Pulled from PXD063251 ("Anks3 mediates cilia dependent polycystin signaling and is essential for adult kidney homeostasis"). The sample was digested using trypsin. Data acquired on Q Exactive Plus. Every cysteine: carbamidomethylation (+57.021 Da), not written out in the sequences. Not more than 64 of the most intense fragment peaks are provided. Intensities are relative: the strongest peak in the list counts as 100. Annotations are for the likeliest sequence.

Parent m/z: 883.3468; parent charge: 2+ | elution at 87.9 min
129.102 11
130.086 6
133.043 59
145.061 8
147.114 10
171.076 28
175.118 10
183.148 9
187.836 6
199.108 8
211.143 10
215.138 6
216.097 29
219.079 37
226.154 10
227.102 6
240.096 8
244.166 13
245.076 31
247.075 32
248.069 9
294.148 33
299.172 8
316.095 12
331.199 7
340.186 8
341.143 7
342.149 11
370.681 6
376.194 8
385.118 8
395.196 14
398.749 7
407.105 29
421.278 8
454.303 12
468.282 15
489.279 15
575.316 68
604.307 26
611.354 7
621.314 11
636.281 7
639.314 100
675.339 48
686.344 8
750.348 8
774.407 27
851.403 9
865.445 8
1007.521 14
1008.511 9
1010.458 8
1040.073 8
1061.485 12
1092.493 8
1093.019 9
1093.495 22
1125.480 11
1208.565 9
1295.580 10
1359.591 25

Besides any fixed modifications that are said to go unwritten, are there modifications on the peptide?
Yes, this peptide has oxidation on M13.

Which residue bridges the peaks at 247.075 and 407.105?
The spacing of 160.030 matches cysteine (C) with carbamidomethylation, whose residue mass is 160.031.

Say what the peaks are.
y1 +K (147.114), y2 +M(ox) (294.148), y3 +T (395.196), y5 +PF (639.314), y8 +NEQ (1010.458), y9 +D (1125.480), y11 +SF (1359.591), b2 +DM (247.075), b3 +C (407.105), y1-H2O (129.102), y1-NH3 (130.086), y3-CH4SO (331.199), y5-CH4SO (575.316), y5-H2O (621.314), y6-NH3 (750.348), y9-CH4SO (1061.485), y11-CH4SO (1295.580), a2 (219.079), imm. C(cam) (133.043)

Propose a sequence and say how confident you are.
DMCSFDNEQPFTM(ox)K
Assignment confidence: very strong
Not ruled out: -

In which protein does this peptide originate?
Protein kinase C iota type (Prkci, Q62074), residues 56 to 69.